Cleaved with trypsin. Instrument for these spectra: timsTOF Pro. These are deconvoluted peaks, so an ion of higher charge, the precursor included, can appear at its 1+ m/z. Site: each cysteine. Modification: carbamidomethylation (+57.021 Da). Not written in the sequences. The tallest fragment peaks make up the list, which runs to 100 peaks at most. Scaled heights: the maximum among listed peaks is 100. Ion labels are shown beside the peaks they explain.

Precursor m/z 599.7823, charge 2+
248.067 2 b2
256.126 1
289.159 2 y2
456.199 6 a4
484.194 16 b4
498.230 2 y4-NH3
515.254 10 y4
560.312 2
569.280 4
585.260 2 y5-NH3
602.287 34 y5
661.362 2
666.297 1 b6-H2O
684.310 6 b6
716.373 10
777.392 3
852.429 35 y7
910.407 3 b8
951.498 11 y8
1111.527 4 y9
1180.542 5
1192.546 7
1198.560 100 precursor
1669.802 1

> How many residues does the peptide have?
Number of residues: 10.

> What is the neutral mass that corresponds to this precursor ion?
That works out to 1197.550 Da: (m/z − 1.00728) × 2.

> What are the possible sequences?
SCVHISPENR, 99%

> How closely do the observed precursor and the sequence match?
With a calculated m/z of 599.7853, the error comes to -5.0 ppm.

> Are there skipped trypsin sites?
Count: 0.